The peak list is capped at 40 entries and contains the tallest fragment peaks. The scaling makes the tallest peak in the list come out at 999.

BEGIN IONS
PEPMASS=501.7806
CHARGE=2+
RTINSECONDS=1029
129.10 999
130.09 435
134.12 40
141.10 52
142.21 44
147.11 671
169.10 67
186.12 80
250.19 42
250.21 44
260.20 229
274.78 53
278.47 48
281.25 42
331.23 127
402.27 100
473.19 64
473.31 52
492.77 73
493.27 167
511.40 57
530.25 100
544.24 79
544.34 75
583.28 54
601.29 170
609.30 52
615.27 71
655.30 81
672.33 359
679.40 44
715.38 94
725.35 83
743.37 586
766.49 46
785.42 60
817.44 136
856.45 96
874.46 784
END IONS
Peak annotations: y1-H2O (129.10), y10 (874.46), y1 (147.11), b9 (743.37), y1-NH3 (130.09), b8 (672.33), y2 (260.20), b7 (601.29), precursor-NH3 2+ (493.27), y9 (817.44), y3 (331.23), y4 (402.27), b6 (530.25), b10 (856.45), a9 (715.38), b9-H2O (725.35), b8-NH3 (655.30), b2 (186.12), y6 (544.34), precursor-H2O 2+ (492.77), b2-NH3 (169.10), b7-H2O (583.28), y5 (473.31)
Top candidate: KGGSEAAAALK
Match probability: 0.99
Precursor mass error: -3.9 ppm
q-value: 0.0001
Stretches of unproven order: G3-E5

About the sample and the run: Organism of origin: Marchantia polymorpha. Proteins were digested with trypsin. Note that the data were acquired on Orbitrap Exploris 480 with HCD fragmentation.